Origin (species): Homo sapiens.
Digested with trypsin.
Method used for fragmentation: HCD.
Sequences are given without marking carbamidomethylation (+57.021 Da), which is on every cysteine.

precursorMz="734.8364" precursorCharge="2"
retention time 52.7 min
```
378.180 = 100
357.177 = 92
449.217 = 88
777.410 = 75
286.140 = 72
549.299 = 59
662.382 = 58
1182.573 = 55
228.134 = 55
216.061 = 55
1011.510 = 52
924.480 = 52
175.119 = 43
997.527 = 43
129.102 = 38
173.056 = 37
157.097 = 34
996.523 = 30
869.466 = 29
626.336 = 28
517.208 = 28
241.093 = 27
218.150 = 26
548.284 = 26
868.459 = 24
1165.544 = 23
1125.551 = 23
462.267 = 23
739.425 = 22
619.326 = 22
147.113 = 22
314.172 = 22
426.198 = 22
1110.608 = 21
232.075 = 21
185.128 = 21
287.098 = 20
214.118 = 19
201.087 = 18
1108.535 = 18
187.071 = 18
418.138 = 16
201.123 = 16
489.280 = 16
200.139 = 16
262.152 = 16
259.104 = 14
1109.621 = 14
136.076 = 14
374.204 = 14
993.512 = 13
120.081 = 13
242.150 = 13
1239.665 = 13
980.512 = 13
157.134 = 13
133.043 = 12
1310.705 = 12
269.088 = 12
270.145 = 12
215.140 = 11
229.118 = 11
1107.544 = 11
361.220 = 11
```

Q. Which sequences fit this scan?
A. (+43.01)-DGAGNSFDLSSLSR
Estimated confidence: confident, 99%
Close rivals: none

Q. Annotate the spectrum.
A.
  175.119 y1
  262.152 y2
  462.267 y4
  549.299 y5
  662.382 y6
  777.410 y7
  924.480 y8
  1011.510 y9
  1125.551 y10
  1182.573 y11
  216.061 b2
  287.098 b3
  1107.544 y10-H2O
  1108.535 y10-NH3
  1165.544 y11-NH3
  269.088 b3-H2O
  259.104 a3
  120.081 imm. F

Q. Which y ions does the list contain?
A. y1, y2, y4, y5, y6, y7, y8, y9, y10 and y11.